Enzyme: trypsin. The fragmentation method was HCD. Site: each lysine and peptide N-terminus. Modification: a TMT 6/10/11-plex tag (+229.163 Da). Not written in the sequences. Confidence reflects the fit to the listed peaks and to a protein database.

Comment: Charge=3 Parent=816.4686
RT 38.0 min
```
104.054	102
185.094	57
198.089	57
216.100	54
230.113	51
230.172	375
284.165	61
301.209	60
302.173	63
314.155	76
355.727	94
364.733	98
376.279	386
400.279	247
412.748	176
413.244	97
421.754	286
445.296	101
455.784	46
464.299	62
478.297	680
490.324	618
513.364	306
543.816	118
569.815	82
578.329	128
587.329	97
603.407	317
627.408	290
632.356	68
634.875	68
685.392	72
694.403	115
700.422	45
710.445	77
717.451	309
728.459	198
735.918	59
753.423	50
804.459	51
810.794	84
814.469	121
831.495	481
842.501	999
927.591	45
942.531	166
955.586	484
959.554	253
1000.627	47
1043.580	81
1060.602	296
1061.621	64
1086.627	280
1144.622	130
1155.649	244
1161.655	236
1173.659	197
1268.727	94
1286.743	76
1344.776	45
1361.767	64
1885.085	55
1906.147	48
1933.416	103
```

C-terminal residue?
K = lysine.

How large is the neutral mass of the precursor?
2446.384 Da [(m/z − 1.00728) × 3].

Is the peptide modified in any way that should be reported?
No modification to report.

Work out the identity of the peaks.
- 104.054: M immonium
- 198.089: internal-NT-H2O
- 216.100: internal-NT
- 230.113: internal-TQ
- 230.172: intact tag
- 284.165: internal-SLT-H2O
- 301.209: b1
- 302.173: internal-SLT
- 376.279: y1
- 400.279: b2
- 490.324: y2
- 513.364: b3
- 603.407: y3
- 627.408: b4
- 700.422: y4-NH3
- 710.445: b5-H2O
- 717.451: y4
- 728.459: b5
- 810.794: prec-NH3+++
- 814.469: y5-NH3
- 831.495: y5
- 842.501: b6
- 927.591: a7
- 942.531: y6-NH3
- 955.586: b7
- 959.554: y6
- 1043.580: y7-NH3
- 1060.602: y7
- 1086.627: b8
- 1144.622: y8-NH3
- 1155.649: b9-H2O
- 1161.655: y8
- 1173.659: b9
- 1268.727: b10-H2O
- 1286.743: b10
- 1361.767: y10

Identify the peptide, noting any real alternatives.
AVINTNIMSLTTQNNLNK
Assignment confidence: 0.99